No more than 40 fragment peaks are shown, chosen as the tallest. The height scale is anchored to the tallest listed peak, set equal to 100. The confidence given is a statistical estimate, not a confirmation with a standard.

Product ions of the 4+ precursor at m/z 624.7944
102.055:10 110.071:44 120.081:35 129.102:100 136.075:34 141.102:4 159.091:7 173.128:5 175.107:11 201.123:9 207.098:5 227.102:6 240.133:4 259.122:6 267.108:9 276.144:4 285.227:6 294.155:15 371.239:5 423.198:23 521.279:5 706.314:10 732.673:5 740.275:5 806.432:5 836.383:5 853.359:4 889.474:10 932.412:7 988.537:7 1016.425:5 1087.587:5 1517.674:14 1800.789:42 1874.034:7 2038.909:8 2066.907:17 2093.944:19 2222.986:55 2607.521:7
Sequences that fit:
* GVHEPGEPEFKYIGNMHGNEVVG [0.90]
Chemical formula: C110H162N30O35S
Explained intensity: 65%
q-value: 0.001
Protein: Carboxypeptidase D (CPD, E1BLR9)
Organism: Bos taurus
Order not shown by the fragments: G1-H3, P5-E7, P8-E9, F10-N19, V22-G23
Assignments:
175.107: y2
294.155: b3
423.198: b4
706.314: b7
932.412: b9
2093.944: b19
2222.986: b20
276.144: b3-H2O
129.102: a2
227.102: internal-EP
267.108: internal-HE
102.055: imm(E)
110.071: imm(H)
120.081: imm(F)
136.075: imm(Y)

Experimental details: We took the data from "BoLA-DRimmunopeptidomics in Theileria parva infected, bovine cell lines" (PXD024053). Sample source (organism): Bos taurus. The spectra come from peptides that were not subjected to protease digestion.